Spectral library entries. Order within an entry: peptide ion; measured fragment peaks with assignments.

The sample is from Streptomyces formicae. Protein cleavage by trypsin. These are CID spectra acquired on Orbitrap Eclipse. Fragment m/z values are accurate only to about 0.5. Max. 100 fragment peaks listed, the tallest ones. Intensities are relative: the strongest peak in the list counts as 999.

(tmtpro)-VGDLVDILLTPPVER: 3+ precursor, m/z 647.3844
255.08 (101)
339.17 (34)
394.83 (39)
397.31 (52)
415.23 (51)
418.32 (73)
451.32 (351)
452.25 (97)
453.67 (71)
459.38 (36)
491.28 (51)
500.18 (58)
508.83 (493) <b7²⁺>
509.38 (87)
518.27 (68)
519.18 (39)
523.38 (38)
525.54 (53)
526.14 (35)
532.31 (40)
534.17 (40)
541.75 (40)
546.36 (103)
547.22 (35)
548.28 (82) <a3>
549.39 (43)
550.18 (46)
551.30 (55)
552.44 (40)
555.08 (34)
561.38 (37)
562.22 (39)
565.39 (936) <b8²⁺>
565.96 (235)
567.61 (62)
573.82 (101)
576.34 (56) <b3>
586.97 (143)
589.32 (95)
590.23 (48)
591.22 (60)
593.32 (43)
594.29 (50)
597.31 (999) <y5>
598.34 (243) <y5 13C>
601.22 (57)
601.57 (38)
602.41 (44)
603.29 (93)
604.29 (88)
605.33 (72)
609.86 (59)
611.43 (201)
612.35 (159)
619.43 (148)
620.47 (50)
621.24 (124)
621.87 (559) <b9²⁺>
622.37 (301)
625.00 (36)
627.47 (60)
628.18 (43)
629.40 (688)
630.25 (180)
631.83 (42)
634.86 (59)
635.43 (66)
636.84 (35)
638.27 (90)
638.85 (74)
658.35 (50)
664.86 (35)
671.40 (36)
671.92 (60)
672.43 (799) <b10²⁺>
672.98 (271)
689.36 (61) <b4>
690.38 (208)
698.44 (423) <y6>
699.35 (133) <y6 13C>
708.90 (44)
743.47 (39)
744.34 (58)
789.47 (72)
793.45 (165)
794.49 (53)
811.61 (194) <y7>
812.50 (65) <y7 13C>
827.91 (66)
828.50 (137)
828.93 (41)
875.65 (73)
876.55 (84)
903.57 (199) <b6>
904.51 (37) <b6 13C>
906.56 (83) <y8-H2O>
924.60 (50) <y8>
1016.54 (63) <b7>
1017.56 (65)
1129.63 (44) <b8>
Assignment confidence: 0.99

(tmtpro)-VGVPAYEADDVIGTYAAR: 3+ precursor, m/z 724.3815
317.17 (92) <y3>
404.31 (66) <b1>
451.32 (523)
452.34 (125)
480.17 (124) <y4>
481.22 (63)
522.40 (999)
523.38 (385)
524.35 (133)
546.23 (58)
550.50 (88)
560.41 (368) <b3>
561.47 (109) <b3 13C>
576.17 (55)
581.08 (102)
581.46 (98) <y5>
594.83 (131)
595.29 (63)
604.67 (56)
618.45 (363)
620.32 (118) <y6-H2O>
635.48 (109)
638.36 (537) <y6>
639.36 (298) <y6 13C>
640.30 (69)
651.36 (97)
652.41 (97)
661.22 (63)
661.56 (108) <b10²⁺>
661.92 (82)
663.78 (58)
664.33 (126)
666.84 (86)
667.30 (70)
675.38 (114)
675.83 (95)
676.33 (68)
683.41 (94)
684.11 (105)
688.38 (58)
689.56 (395)
694.46 (61)
695.13 (57)
697.27 (93)
697.88 (57)
698.36 (67)
698.93 (56)
702.38 (82)
704.37 (56)
706.78 (67)
710.86 (328) <b11²⁺>
711.38 (548)
711.95 (61)
712.76 (93)
715.84 (97)
733.31 (113)
734.38 (66)
750.87 (140)
751.36 (381) <y7>
752.34 (182) <y7 13C>
759.98 (81)
760.36 (82)
762.32 (126)
763.34 (89)
767.39 (302) <b12²⁺>
767.91 (512)
768.42 (70)
768.85 (133)
769.80 (81)
776.64 (92)
777.93 (202)
778.36 (102)
795.89 (75) <b13²⁺>
796.49 (143)
798.02 (65)
807.88 (266)
808.38 (77)
815.61 (71)
816.36 (549)
817.00 (483)
817.79 (74)
837.97 (65)
846.55 (173) <b14²⁺>
847.08 (101)
847.47 (88)
852.41 (77)
861.03 (244)
861.61 (124)
884.58 (95) <y17²⁺>
891.51 (91) <b6>
892.51 (84)
918.89 (86)
919.43 (296)
919.93 (123)
963.52 (199) <b16²⁺>
964.02 (155)
964.49 (86)
984.50 (129)
999.59 (77)
1188.54 (82)
Assignment confidence: 0.99